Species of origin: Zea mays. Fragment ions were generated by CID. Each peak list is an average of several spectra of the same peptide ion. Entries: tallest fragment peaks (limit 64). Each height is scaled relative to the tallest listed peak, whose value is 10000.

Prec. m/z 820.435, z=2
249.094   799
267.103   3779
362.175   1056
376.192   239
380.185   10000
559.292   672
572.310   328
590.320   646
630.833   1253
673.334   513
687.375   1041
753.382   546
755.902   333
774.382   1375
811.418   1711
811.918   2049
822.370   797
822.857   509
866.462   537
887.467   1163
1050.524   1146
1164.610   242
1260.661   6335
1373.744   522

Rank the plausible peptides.
1. EHIPIYITNPMVGR	0.99

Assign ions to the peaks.
249.09 is b(2)-H2O+, 267.10 is b(2)+, 362.18 is b(3)-H2O+, 380.19 is b(3)+, 559.29 is y(5)+, 572.31 is b(5)-H2O+, 590.32 is b(5)+, 630.83 is y(11)++, 673.33 is y(6)+, 687.38 is y(12)++, 753.38 is b(6)+, 755.90 is y(13)++, 774.38 is y(7)+, 811.42 is prec-H2O++, 811.92 is prec-NH3++, 866.46 is b(7)+, 887.47 is y(8)+, 1050.52 is y(9)+, 1260.66 is y(11)+, 1373.74 is y(12)+

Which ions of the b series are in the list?
b2, b3, b5, b6 and b7.

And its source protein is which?
Small ribosomal subunit protein uS19c (rps19-A, P06588), residues 55 to 68.

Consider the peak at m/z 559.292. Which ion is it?
m/z 559.292 is due to y(5)+, that is, the last 5 residues (PMVGR), charge 1+.